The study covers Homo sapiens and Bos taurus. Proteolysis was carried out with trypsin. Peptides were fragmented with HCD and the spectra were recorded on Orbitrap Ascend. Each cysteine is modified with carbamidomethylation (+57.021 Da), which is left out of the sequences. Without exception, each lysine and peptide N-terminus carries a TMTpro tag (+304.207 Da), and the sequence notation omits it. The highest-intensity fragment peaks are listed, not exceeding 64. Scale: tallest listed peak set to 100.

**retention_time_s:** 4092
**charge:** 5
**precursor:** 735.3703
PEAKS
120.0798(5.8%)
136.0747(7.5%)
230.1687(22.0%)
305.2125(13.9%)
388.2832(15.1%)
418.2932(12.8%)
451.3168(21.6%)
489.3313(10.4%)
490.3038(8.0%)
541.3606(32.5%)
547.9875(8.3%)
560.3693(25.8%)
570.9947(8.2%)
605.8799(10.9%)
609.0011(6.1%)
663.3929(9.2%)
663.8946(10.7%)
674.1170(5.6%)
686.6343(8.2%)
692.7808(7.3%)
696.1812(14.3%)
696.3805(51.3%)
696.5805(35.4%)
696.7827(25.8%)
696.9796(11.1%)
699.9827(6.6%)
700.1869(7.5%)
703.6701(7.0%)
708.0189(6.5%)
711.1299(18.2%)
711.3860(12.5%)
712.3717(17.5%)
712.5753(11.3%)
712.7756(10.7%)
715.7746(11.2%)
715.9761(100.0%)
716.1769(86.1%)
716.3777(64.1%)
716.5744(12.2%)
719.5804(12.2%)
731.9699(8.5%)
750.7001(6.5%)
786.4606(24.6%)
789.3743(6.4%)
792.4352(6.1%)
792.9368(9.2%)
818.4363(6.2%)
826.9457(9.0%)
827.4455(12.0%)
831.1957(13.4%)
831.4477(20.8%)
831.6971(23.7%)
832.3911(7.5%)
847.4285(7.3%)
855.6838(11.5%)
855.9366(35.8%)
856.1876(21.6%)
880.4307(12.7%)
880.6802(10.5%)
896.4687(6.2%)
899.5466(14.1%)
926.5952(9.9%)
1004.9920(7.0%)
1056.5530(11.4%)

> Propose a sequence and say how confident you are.
IAAPELHKGDS(+79.97)DS(+79.97)EEDEPTKK
Posterior probability: 99%

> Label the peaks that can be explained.
305.2125 intact tag | 418.2932 b1 | 451.3168 y1 | 489.3313 b2 | 490.3038 b8+++ | 541.3606 y4++ | 560.3693 b3 | 605.8799 y5++ | 663.3929 y6++ | 663.8946 y6++ isotope | 715.7746 p-H3PO4^5 | 731.9699 p-NH3^5 | 786.4606 b5 | 792.4352 y8++ | 792.9368 y8++ isotope | 826.9457 y9-H3PO4++ | 827.4455 y9-H3PO4++ isotope | 899.5466 b6

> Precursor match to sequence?
The calculated value is m/z 735.3769, and the resulting error is -8.9 ppm.

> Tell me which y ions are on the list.
y1, y4, y5, y6 and y8.

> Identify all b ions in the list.
b1, b2, b3, b5, b6 and b8.